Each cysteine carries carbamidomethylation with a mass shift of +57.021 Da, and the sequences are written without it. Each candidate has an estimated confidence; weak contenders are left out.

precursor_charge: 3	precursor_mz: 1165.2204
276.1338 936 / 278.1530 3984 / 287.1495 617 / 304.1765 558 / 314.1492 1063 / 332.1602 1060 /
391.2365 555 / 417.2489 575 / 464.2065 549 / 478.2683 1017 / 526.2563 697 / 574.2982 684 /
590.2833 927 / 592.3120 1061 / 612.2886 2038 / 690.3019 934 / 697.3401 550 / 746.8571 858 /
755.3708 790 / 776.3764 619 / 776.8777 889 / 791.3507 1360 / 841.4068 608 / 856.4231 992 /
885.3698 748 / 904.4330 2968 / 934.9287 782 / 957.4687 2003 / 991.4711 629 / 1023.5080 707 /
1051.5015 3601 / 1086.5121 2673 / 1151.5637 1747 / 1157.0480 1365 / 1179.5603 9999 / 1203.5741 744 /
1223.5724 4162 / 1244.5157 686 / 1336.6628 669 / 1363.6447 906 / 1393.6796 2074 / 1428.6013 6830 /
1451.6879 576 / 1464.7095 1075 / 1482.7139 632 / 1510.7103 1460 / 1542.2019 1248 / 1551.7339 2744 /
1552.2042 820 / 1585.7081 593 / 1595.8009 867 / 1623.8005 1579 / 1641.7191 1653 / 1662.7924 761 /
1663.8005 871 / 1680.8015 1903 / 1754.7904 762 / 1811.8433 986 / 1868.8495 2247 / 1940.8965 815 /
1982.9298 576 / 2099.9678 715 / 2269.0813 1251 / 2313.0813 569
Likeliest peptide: FRCPETVFQP(ox)SFIGMESAGIHETTYNSIMK
Confidence: possible
Other contenders: FRCPETVFQPSFIGM(ox)ESAGIHETTYNSIMK, unlikely; FRCP(ox)ETVFQPSFIGMESAGIHETTYNSIMK, unlikely
Protein match: Actin, alpha, cardiac muscle 2 (actc1, A0A671V0F4); Protein's organism: Sparus aurata; Precursor neutral mass: 3492.639 Da
Matched peaks, taking the likeliest candidate: 278.1530 (y2); 391.2365 (y3); 478.2683 (y4); 592.3120 (y5); 755.3708 (y6); 856.4231 (y7); 957.4687 (y8); 1086.5121 (y9); 1223.5724 (y10); 612.2886 (y10²⁺); 1336.6628 (y11); 1393.6796 (y12); 697.3401 (y12²⁺); 1464.7095 (y13); 1551.7339 (y14); 776.3764 (y14²⁺); 1680.8015 (y15); 1811.8433 (y16); 1868.8495 (y17); 934.9287 (y17²⁺); 991.4711 (y18²⁺); 304.1765 (b2); 464.2065 (b3); 690.3019 (b5); 791.3507 (b6); 1552.2042 (b27²⁺); 574.2982 (y5-H2O); 287.1495 (b2-NH3); 276.1338 (int FQ); 776.8777 (y14²⁺ M+1)

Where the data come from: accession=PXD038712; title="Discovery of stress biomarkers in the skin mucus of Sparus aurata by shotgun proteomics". Species of origin: Sparus aurata. Digestion was done with trypsin. The experiment used Q Exactive as its mass spectrometer.